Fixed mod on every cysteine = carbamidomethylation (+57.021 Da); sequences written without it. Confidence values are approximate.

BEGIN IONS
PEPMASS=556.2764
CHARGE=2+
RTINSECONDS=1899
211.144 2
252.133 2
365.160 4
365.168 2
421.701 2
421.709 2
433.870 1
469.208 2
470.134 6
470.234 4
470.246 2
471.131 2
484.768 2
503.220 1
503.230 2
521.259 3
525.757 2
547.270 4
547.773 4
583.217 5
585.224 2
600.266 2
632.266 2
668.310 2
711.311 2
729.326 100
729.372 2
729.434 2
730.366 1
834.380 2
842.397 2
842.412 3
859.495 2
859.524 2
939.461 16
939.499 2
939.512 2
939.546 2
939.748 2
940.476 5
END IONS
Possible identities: {"ATPIPEY(+79.97)LK": "99%"}
Modified residues: phosphorylation on Y7; Chemical formula: C49H79N10O17P; Precursor mass error: +1.8 ppm; Share of listed intensity explained: 75%; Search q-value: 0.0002; Taxon: Homo sapiens; Precursor neutral mass: 1110.538 Da; Residues whose order the peaks leave open: A1-T2, Y7-K9
Annotated peaks: {"211.144": "internal-PI", "252.133": "b3-H2O", "365.168": "y5 2+", "421.709": "y6 2+", "470.134": "internal-PEY(+79.97)", "470.234": "y7 2+", "503.230": "y3", "547.270": "precursor-H2O 2+", "547.773": "precursor-H2O 2+ 13C", "583.217": "internal-IPEY(+79.97)", "632.266": "y4", "711.311": "y5-H2O", "729.326": "y5", "842.412": "y6", "939.461": "y7"}

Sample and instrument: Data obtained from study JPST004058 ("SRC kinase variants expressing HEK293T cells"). The sample originates from Homo sapiens. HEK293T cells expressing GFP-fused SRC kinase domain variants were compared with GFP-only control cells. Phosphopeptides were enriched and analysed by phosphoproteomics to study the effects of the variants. Sample conditions: strain: HEK293T; material: cell lysate; extract: TiO2 phosphopeptide enrichment. Digest: trypsin.